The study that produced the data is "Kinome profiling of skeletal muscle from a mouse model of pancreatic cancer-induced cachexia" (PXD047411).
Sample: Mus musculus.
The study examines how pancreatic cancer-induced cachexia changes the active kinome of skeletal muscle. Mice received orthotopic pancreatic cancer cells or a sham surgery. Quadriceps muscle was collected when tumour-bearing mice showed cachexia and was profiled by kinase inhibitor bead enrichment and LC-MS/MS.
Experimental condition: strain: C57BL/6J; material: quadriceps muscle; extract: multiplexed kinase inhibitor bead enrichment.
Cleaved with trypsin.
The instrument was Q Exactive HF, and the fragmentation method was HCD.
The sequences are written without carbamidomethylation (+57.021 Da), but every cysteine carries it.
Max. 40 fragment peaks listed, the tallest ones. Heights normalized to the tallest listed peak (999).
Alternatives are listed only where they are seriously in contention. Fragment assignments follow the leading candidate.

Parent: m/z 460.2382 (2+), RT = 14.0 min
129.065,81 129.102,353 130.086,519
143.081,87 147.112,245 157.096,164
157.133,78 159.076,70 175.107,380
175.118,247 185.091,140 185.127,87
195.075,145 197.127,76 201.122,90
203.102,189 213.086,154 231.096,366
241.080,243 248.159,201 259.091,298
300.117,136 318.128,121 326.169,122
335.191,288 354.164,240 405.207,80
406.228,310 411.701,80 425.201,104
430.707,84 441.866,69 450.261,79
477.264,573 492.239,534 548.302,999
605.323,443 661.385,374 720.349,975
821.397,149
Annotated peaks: 129.102 [y1-H2O+], 130.086 [y1-NH3+], 143.081 [int. AA], 147.112 [y1+], 157.133 [int. IA-CO], 159.076 [int. AS], 185.127 [int. IA], 231.096 [a2+], 241.080 [b2-H2O+], 248.159 [y2+], 259.091 [b2+], 335.191 [y3+], 354.164 [b3-H2O+], 406.228 [y4+], 425.201 [b4-H2O+], 477.264 [y5+], 548.302 [y6+], 661.385 [y7+]
Potential peptides: {"EEIAAASTK": 0.99}
Modifications: none; Chemical formula: C38H66N10O16; Theoretical neutral mass: 918.4658 Da; Precursor error: -4.3 ppm; Matched intensity: 54%; Bond coverage: 7 of 8; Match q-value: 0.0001; Protein's organism: Mus musculus; Order taken from the database: none